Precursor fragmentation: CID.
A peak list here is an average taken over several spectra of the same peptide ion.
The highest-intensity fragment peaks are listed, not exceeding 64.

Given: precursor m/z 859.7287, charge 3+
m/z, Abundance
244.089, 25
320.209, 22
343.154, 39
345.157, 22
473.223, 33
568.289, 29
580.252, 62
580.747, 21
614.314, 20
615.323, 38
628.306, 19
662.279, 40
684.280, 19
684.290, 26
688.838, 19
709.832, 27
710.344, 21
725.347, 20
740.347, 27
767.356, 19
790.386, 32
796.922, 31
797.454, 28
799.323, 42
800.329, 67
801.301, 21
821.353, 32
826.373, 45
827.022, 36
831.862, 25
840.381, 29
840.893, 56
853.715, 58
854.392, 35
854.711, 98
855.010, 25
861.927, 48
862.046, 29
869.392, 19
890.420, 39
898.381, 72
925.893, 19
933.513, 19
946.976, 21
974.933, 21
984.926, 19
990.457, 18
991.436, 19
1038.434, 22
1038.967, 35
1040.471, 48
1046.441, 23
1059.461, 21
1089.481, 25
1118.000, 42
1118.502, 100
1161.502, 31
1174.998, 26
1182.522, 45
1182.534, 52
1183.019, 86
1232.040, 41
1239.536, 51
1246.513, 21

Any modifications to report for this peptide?
Yes, it has carbamidomethylation on C18.

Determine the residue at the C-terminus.
Lysine, symbol K.

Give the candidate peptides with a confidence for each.
VNEGTLNLHGGYYNFVDC(cam)TFEK
Confidence: almost certain, 99%

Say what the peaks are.
y19++ 13C = 1118.502, y20++ 13C = 1183.019, y7 = 898.381, y13++ = 800.329, y9++ = 580.252, p-H2O+++ = 853.715, b15++ 13C = 840.893, y20++ = 1182.534, y21++ = 1239.536, y6 = 799.323, y19++ = 1118.000, b3 = 343.154, y17++ = 1038.967, b15++ = 840.381, b13++ = 709.832, y5 = 684.290, b15-NH3++ = 831.862, y18++ = 1089.481, b7-H2O = 710.344, y9++ 13C = 580.747, b6 = 614.314, b12++ = 628.306

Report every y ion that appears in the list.
y5, y6, y7, y9, y13, y17, y18, y19, y20 and y21.

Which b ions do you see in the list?
b3, b6, b12, b13 and b15.